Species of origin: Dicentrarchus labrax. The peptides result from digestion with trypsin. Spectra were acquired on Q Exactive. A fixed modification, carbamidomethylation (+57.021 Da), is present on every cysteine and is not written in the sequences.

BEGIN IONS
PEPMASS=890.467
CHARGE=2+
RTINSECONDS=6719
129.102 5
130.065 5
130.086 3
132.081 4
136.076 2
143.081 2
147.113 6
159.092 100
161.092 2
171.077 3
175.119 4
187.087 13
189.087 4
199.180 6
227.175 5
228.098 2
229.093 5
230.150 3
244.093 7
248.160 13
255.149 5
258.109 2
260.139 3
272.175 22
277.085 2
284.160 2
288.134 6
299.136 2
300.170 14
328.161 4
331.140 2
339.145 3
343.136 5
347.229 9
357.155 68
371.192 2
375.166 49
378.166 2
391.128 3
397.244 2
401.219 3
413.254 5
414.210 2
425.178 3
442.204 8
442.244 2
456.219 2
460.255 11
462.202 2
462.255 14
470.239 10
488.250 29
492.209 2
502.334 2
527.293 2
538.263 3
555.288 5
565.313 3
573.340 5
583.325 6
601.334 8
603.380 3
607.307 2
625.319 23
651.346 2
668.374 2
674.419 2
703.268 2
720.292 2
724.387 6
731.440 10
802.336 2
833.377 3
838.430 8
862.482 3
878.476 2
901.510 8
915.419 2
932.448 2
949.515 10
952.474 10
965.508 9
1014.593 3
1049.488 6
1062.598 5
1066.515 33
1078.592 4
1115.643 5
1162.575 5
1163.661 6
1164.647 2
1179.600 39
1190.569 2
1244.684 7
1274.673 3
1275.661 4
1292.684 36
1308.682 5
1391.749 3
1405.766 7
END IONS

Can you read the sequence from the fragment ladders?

Precursor m/z = 890.467, charge = 2+, neutral mass = 1778.919 Da.

y series from the C-terminal end, starting value H2O + H+ (19.018):
y1 147.113: +128.095 = K
y2 248.160: +101.047 = T
y3 347.229: +99.069 = V
y4 462.255: +115.026 = D
y5 625.319: +163.064 = Y
y6 724.387: +99.068 = V
y7 838.430: +114.043 = N
y8 952.474: +114.044 = N
y9 1066.515: +114.041 = N
y10 1179.600: +113.085 = L/I
y11 1292.684: +113.084 = L/I
y12 1405.766: +113.082 = L/I
Step from the final y ion to the whole peptide (MH+): 374.16 = residues not identified by this step

With a proton (1.007) as the starting point, the b ladder from the N-terminus reads:
b2 189.087: +188.080 = a gap (could be G + M, or S + T, in either order)
b3 375.166: +186.079 = W
b4 488.250: +113.084 = L/I
b5 601.334: +113.084 = L/I

Result: <gap 188.080>WLLLNNNVYDVTK, incomplete where a mass is shown. Any L could be I.

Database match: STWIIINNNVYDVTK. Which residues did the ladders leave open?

The gap of 188.080 is ST, calculated 188.080.
Peptide mass: 1778.920 Da (calculated).

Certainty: 0.99
Assigned peaks: 159.092 (imm. W); 357.155 (b3-18); 375.166 (b3); 1179.600 (y10); 1292.684 (y11); 1066.515 (y9); 488.250 (b4); 625.319 (y5); 272.175 (int WI-28); 462.255 (y4); 300.170 (int WI); 248.160 (y2); 460.255 (a4); 470.239 (b4-18); 952.474 (y8); 347.229 (y3); 838.430 (y7); 442.204 (int NNNV); 601.334 (b5); 1405.766 (y12); 147.113 (y1); 1049.488 (y9-17); 583.325 (b5-18); 288.134 (int TW); 724.387 (y6); 199.180 (int II-28); 227.175 (int II); 229.093 (int NN); 413.254 (int WII); 343.136 (int NNN); 1162.575 (y10-17); 129.102 (y1-18); 573.340 (a5); 328.161 (int NNV); 1275.661 (y11-17); 189.087 (b2); 171.077 (b2-18); 230.150 (y2-18); 130.086 (y1-17); 401.219 (int TWI); 260.139 (int TW-28); 1274.673 (y11-18); 456.219 (int INNN); 378.166 (int VYD); 161.092 (a2); 136.076 (imm. Y); 607.307 (y5-18); 492.209 (int NVYD)